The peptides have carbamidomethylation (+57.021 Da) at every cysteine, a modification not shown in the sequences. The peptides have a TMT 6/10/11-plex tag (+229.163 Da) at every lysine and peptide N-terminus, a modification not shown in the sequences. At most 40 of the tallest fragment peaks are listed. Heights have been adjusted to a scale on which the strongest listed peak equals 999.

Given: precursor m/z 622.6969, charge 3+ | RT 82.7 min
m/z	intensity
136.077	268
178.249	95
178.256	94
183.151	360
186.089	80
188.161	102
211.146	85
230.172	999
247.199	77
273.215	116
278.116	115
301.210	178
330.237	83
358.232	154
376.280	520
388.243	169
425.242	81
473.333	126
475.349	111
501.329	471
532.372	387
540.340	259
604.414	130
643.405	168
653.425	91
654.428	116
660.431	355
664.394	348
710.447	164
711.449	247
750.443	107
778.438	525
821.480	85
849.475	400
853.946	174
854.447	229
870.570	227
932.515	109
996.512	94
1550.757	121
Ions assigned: 376.280 y1 +K, 475.349 y2 +V, 532.372 y3 +G, 660.431 y4 +Q, 870.570 y6 +PI, 301.210 b1 +A, 388.243 b2 +S, 501.329 b3 +I, 664.394 b4 +Y, 778.438 b5 +N, 849.475 b6 +A, 996.512 b7 +M(ox), 643.405 y4-NH3, 932.515 b7-CH4SO, 273.215 a1, 473.333 a3, 750.443 a5, 821.480 a6, 183.151 internal PI-CO, 186.089 internal NA, 211.146 internal PI, 278.116 internal YN, 136.077 imm Y, 230.172 tag ion
Potential peptides:
1) ASIYNAM(ox)PIQGVK, 0.99
Mods: oxidation on M7
Calculated mass: 1865.0487 Da
Mass error: +10.8 ppm
Share of listed intensity explained: 74%
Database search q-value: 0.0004
Source protein: Phosphoserine aminotransferase (serC, B8FWT2)
Residues the ladder does not order: P8-I9

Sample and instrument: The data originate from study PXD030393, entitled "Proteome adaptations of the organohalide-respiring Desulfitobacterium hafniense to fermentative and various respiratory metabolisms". The sample comes from Desulfitobacterium hafniense DCB-2. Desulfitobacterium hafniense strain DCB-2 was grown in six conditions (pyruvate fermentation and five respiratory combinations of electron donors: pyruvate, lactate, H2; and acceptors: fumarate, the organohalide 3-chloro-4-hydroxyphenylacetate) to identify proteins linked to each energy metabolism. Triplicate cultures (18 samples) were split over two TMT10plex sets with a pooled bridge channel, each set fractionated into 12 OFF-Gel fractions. The sample: strain: DCB-2; material: cells; extract: OFF-Gel peptide fraction; fraction: 12. The proteins had been digested by trypsin. Data were collected with HCD fragmentation on Orbitrap Fusion Lumos.